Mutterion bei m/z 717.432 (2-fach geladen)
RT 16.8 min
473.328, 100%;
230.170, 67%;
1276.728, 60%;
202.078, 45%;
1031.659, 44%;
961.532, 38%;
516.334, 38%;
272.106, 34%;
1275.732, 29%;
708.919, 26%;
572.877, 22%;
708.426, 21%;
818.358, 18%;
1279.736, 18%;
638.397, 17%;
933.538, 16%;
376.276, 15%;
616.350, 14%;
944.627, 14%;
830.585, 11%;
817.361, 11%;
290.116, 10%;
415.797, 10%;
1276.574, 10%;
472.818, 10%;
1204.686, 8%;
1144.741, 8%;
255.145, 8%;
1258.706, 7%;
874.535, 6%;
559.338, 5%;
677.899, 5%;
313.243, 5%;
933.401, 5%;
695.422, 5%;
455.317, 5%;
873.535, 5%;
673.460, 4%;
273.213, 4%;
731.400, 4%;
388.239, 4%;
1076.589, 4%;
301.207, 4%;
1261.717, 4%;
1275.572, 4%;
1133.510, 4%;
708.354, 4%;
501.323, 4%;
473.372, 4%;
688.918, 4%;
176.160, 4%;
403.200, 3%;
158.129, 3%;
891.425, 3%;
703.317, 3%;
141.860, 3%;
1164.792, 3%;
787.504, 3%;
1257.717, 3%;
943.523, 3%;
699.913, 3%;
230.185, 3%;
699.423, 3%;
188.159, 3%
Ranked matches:
1. GTMISNK(+229.16)PK(+229.16) (secure, 99%)
Formula: C57[13C]8H114N14[15N]2O17S
Monoisotopic mass: 1432.8478 Da
Explained intensity: 59%
Bonds covered: 8 of 8
Neutral mass: 1432.849 Da
Identified fragments: 376.276 = y(1); 473.328 = y(2); 830.585 = y(3); 944.627 = y(4); 472.818 = y(4)(2+); 1031.659 = y(5); 516.334 = y(5)(2+); 1144.741 = y(6); 572.877 = y(6)(2+); 638.397 = y(7)(2+); 688.918 = y(8)(2+); 290.116 = b(3); 403.200 = b(4); 961.532 = b(7); 455.317 = y(2)-H2O; 272.106 = b(3)-H2O; 943.523 = b(7)-H2O; 933.538 = a(7); 708.426 = p-H2O(2+); 708.919 = p-NH3(2+); 559.338 = internal SNK(+229.16); 230.170 = intact tag

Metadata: The analysed material came from Chryseobacterium sp. P567. The sample: strain: WX1; material: cells; time: 24 h; medium: doxycycline degradation medium. Protein cleavage by trypsin. Instrument used: Orbitrap Exploris 480. Fragmentation used: HCD.